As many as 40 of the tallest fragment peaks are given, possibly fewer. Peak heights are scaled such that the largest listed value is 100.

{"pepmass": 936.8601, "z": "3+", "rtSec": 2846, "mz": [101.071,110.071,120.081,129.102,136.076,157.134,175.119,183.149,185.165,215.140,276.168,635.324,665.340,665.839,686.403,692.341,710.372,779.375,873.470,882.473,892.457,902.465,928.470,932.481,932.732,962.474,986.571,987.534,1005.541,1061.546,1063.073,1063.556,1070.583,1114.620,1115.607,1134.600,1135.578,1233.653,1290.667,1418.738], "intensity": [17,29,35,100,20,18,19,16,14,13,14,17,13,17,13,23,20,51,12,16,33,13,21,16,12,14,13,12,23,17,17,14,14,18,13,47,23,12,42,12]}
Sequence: VLDDVKDNAAVEIAIKQLNALTQQAK
Match confidence: toss-up, 60%
Alternatives: another sequence or form [toss-up, 40%]
Precursor neutral mass: 2807.558 Da
Assignments: y8+ at 873.470 | y9+ at 986.571 | y10+ at 1114.620 | b12++ at 635.324 | y1-H2O+ at 129.102 | a2+ at 185.165 | Imm-Q at 101.071

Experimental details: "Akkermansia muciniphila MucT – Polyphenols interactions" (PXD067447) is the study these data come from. Material from Akkermansia muciniphila ATCC BAA-835 was analysed. Conditions of this sample: strain: MucT (ATCC BAA-835); material: cells; medium: basal medium; treatment: vehicle control; time: 12 h. Enzyme used for proteolysis: trypsin. Recorded with HCD fragmentation (instrument: Orbitrap Exploris 480).